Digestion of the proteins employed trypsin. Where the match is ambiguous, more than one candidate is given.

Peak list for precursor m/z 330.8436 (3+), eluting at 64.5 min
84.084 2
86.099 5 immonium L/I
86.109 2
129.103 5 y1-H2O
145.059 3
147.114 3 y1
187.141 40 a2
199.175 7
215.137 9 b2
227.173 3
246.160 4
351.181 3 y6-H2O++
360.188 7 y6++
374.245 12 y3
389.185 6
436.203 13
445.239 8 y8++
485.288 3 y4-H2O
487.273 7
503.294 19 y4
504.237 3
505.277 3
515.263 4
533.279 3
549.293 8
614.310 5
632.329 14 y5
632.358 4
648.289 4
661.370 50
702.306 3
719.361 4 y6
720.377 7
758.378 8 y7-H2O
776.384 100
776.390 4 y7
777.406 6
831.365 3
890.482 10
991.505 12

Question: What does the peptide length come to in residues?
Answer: It contains 9 residues.

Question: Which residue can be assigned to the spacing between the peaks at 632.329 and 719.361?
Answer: gap=87.032; residue=serine (S); residue mass=87.032

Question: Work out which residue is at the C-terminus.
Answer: Lysine [K].

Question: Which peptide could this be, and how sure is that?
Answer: {"TLGSEEARK": "secure"}

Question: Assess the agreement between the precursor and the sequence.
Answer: Calc. m/z 330.8453, error -5.2 ppm.

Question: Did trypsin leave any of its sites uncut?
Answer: 1 missed, following R8.